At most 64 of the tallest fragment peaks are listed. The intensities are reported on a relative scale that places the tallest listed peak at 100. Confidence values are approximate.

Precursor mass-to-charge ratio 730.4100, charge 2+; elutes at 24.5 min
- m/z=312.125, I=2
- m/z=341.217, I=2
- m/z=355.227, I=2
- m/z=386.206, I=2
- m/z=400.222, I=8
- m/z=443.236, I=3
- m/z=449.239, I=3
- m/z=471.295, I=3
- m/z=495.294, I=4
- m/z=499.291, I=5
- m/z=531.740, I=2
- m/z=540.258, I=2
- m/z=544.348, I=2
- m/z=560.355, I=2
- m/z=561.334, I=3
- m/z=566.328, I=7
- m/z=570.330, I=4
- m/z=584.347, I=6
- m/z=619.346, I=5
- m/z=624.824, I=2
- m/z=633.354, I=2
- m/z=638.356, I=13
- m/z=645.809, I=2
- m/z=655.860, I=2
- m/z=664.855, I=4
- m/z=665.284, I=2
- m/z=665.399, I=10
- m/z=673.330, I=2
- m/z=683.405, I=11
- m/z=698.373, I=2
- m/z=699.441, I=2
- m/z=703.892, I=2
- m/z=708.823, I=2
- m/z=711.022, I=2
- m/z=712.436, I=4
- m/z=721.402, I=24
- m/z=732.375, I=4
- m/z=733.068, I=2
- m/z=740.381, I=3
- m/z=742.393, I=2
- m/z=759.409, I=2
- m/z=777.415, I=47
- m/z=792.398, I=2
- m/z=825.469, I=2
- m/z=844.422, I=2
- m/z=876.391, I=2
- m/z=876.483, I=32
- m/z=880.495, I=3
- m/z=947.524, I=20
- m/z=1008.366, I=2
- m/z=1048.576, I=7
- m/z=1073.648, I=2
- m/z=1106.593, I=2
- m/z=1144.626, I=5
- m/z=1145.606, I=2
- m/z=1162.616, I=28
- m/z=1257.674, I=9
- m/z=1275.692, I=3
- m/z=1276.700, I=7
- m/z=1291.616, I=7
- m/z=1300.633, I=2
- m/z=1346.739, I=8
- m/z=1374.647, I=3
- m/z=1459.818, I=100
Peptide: LALGGTAVGTGLNTSK
Probability: 99%
Precursor mass error: +0.8 ppm
Intensity explained: 77%
Bonds covered: 9 of 15
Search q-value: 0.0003
Neutral mass: 1458.805 Da
Fragment annotation: [(449.239, "y4"), (619.346, "y6"), (777.415, "y8"), (876.483, "y9"), (947.524, "y10"), (1048.576, "y11"), (1162.616, "y13"), (1275.692, "y14"), (638.356, "y14++"), (1346.739, "y15"), (584.347, "b7"), (683.405, "b8"), (759.409, "y8-H2O"), (1144.626, "y13-H2O"), (1145.606, "y13-NH3"), (1257.674, "y14-H2O"), (664.855, "y15-H2O++"), (495.294, "b6-H2O"), (566.328, "b7-H2O"), (665.399, "b8-H2O"), (880.495, "b11-H2O"), (721.402, "precursor-H2O++"), (1459.818, "precursor"), (386.206, "internal-TGLN")]

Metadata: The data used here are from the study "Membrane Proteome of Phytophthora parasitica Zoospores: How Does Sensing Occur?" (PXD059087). Sample from Phytophthora nicotianae. Experimental condition: material: zoospore flagella membrane fraction; time: zoospore stage; medium: V8 liquid medium, then 2% water agar for 7 days, zoospores released in water; extract: membrane-enriched (Mem-PER), SDS-PAGE gel band in-gel tryptic digest. The protease used was trypsin. The peptides were measured on timsTOF Pro.